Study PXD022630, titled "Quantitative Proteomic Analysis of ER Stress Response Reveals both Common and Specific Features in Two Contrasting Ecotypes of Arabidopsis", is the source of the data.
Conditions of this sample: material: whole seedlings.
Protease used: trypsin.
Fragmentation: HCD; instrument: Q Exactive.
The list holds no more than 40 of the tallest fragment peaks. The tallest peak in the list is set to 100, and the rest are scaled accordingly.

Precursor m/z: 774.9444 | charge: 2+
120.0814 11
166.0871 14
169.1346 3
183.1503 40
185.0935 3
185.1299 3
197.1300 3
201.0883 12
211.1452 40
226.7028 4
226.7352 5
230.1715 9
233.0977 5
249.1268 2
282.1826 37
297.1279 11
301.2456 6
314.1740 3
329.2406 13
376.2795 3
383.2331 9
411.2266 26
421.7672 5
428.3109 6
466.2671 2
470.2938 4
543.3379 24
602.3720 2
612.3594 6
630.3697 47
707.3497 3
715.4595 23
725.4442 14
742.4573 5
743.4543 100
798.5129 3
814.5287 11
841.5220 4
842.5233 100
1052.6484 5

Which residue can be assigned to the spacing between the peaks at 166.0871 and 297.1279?
Peak-to-peak difference 131.0408; matches methionine (M), residue mass 131.0405.

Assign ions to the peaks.
120.0814: Imm-F | 166.0871: y1 | 169.1346: internal-VP-CO | 183.1503: internal-PL-CO | 185.1299: internal-LA | 197.1300: internal-VP | 201.0883: internal-AE | 211.1452: internal-PL | 230.1715: intact tag | 282.1826: internal-PLA | 297.1279: y2 | 301.2456: a1 | 314.1740: internal-LAE | 329.2406: b1 | 411.2266: internal-PLAE | 428.3109: b2 | 543.3379: b3 | 602.3720: a4 | 612.3594: b4-H2O | 630.3697: b4 | 707.3497: y6 | 715.4595: a5 | 725.4442: b5-H2O | 743.4543: b5 | 814.5287: a6 | 842.5233: b6

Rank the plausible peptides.
1. [TMT6plex]-VVDSLVPLAEMF - secure